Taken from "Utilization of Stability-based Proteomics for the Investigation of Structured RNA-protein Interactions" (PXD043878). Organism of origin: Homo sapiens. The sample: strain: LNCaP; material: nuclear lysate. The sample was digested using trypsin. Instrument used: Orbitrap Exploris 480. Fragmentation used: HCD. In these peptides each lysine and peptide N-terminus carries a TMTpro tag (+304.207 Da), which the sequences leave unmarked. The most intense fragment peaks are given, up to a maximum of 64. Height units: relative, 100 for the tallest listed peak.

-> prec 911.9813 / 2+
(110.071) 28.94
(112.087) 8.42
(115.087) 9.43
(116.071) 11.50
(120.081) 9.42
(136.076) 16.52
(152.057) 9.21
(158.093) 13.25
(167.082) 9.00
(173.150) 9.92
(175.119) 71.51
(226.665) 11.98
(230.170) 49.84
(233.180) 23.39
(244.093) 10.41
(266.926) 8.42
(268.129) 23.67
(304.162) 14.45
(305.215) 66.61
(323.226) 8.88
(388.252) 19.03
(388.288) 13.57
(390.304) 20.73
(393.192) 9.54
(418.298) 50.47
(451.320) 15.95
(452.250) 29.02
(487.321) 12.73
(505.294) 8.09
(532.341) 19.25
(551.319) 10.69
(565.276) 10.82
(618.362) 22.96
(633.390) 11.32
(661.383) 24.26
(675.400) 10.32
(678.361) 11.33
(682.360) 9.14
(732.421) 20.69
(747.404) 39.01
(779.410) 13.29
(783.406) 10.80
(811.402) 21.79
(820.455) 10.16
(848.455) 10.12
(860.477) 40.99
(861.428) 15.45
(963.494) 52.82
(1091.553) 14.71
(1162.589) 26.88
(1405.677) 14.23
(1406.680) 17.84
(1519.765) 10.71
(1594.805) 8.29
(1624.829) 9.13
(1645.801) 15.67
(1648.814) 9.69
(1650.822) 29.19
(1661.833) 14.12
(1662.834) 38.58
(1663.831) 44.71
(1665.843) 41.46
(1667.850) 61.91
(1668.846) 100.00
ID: LNEAQPSTIATSMR
Match confidence: confident, 99%
Not ruled out: none
PTMs: only the fixed ones; Elemental formula: C70[13C]7H132N20[15N]2O26S; From protein: Eukaryotic translation initiation factor 6 (EIF6, P56537); Position in protein: 224-237; Organism: Homo sapiens; Precursor neutral mass: 1821.948 Da; Order not fixed by the main ion series: P6-S7, A10-T11, S12-M13
Explained peaks: 175.119 is y1 | 393.192 is y3 | 565.276 is y5 | 678.361 is y6 | 779.410 is y7 | 963.494 is y9 | 1091.553 is y10 | 1162.589 is y11 | 1405.677 is y13 | 418.298 is b1 | 532.341 is b2 | 661.383 is b3 | 732.421 is b4 | 860.477 is b5 | 158.093 is y1-NH3 | 390.304 is a1 | 633.390 is a3 | 112.087 is imm(R-NH3) | 305.215 is cleaved tag | 1406.680 is y13 M+1